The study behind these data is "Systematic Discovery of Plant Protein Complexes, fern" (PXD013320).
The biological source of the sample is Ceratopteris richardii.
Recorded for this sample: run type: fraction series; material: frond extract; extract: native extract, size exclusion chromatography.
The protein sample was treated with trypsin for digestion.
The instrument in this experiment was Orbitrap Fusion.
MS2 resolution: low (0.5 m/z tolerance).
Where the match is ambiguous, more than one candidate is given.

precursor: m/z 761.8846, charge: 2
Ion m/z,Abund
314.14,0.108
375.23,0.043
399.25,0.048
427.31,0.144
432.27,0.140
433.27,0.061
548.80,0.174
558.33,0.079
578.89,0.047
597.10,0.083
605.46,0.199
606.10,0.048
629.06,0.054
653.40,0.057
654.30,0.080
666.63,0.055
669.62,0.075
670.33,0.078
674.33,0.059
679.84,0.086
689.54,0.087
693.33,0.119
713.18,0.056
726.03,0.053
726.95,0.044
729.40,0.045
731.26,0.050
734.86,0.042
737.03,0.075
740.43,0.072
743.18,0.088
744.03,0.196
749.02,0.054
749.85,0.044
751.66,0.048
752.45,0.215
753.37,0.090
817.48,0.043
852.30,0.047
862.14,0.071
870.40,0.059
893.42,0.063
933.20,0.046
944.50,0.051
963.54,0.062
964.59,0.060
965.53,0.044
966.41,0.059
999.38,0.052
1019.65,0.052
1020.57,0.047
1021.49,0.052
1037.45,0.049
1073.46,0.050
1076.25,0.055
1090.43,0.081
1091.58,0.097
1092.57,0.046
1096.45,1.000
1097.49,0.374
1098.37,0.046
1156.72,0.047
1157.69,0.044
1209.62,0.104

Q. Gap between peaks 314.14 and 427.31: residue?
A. The distance between the peaks is 113.17, which fits the residue mass of leucine or isoleucine (L/I), 113.08.

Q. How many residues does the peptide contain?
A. Length: 13 residues.

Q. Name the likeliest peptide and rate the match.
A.
#1 ALELPEIYM[Oxidation]SANR, almost certain, 98%

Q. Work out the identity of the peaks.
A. 314.14: b3, 399.25: a4, 427.31: b4, 548.80: y9^2, 605.46: y10^2, 653.40: b6, 852.30: y7-H2O, 870.40: y7, 999.38: y8, 1096.45: y9, 1097.49: y9 M+1, 1209.62: y10

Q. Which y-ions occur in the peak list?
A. y7, y8, y9 and y10.

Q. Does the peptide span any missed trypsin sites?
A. Missed cleavages: none.

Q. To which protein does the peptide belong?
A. Uncharacterized protein (KP509_02G069000, A0A8T2V6X2), residues 333 to 345; number of other genes with the same peptide: 1.